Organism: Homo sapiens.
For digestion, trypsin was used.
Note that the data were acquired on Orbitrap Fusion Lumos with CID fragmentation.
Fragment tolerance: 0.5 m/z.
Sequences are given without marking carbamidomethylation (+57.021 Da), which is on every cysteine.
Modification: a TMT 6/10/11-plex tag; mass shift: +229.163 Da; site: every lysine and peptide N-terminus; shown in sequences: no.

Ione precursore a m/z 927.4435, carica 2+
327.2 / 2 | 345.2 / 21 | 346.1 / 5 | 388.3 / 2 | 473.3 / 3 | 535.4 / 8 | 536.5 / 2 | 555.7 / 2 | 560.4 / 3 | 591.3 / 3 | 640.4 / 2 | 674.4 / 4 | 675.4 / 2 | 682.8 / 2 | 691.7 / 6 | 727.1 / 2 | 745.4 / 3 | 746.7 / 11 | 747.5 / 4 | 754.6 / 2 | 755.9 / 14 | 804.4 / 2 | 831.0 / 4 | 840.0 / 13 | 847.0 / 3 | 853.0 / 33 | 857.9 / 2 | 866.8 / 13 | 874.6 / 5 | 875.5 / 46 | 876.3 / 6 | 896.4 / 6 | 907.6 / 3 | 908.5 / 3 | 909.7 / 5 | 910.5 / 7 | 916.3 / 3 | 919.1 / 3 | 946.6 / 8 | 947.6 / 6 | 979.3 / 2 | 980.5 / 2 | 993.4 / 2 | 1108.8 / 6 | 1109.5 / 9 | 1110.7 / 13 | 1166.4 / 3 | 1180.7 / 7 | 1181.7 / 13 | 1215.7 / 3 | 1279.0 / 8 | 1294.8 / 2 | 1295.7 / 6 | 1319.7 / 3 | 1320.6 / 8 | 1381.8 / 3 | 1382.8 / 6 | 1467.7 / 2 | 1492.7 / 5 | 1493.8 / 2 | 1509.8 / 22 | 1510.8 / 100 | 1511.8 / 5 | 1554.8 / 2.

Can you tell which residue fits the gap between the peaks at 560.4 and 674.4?
The spacing of 114.0 matches asparagine (N), whose residue mass is 114.0.

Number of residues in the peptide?
Length: 16 residues.

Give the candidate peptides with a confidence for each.
1. ASFPDQAYANSQPAAS - firm

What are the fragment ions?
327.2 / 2 y4-H2O+ | 345.2 / 21 y4+ | 346.1 / 5 n/a | 388.3 / 2 b2+ | 473.3 / 3 y5+ | 535.4 / 8 b3+ | 536.5 / 2 b3+ isotope | 555.7 / 2 n/a | 560.4 / 3 y6+ | 591.3 / 3 n/a | 640.4 / 2 n/a | 674.4 / 4 y7+ | 675.4 / 2 n/a | 682.8 / 2 n/a | 691.7 / 6 n/a | 727.1 / 2 n/a | 745.4 / 3 y8+ | 746.7 / 11 n/a | 747.5 / 4 n/a | 754.6 / 2 n/a | 755.9 / 14 n/a | 804.4 / 2 n/a | 831.0 / 4 n/a | 840.0 / 13 n/a | 847.0 / 3 n/a | 853.0 / 33 n/a | 857.9 / 2 n/a | 866.8 / 13 n/a | 874.6 / 5 n/a | 875.5 / 46 b6+ | 876.3 / 6 b6+ isotope | 896.4 / 6 n/a | 907.6 / 3 n/a | 908.5 / 3 y9+ | 909.7 / 5 n/a | 910.5 / 7 n/a | 916.3 / 3 n/a | 919.1 / 3 n/a | 946.6 / 8 b7+ | 947.6 / 6 b7+ isotope | 979.3 / 2 n/a | 980.5 / 2 n/a | 993.4 / 2 n/a | 1108.8 / 6 n/a | 1109.5 / 9 b8+ | 1110.7 / 13 n/a | 1166.4 / 3 n/a | 1180.7 / 7 b9+ | 1181.7 / 13 n/a | 1215.7 / 3 n/a | 1279.0 / 8 n/a | 1294.8 / 2 b10+ | 1295.7 / 6 n/a | 1319.7 / 3 y13+ | 1320.6 / 8 n/a | 1381.8 / 3 b11+ | 1382.8 / 6 n/a | 1467.7 / 2 n/a | 1492.7 / 5 b12-NH3+ | 1493.8 / 2 b12-NH3+ isotope | 1509.8 / 22 b12+ | 1510.8 / 100 n/a | 1511.8 / 5 n/a | 1554.8 / 2 n/a.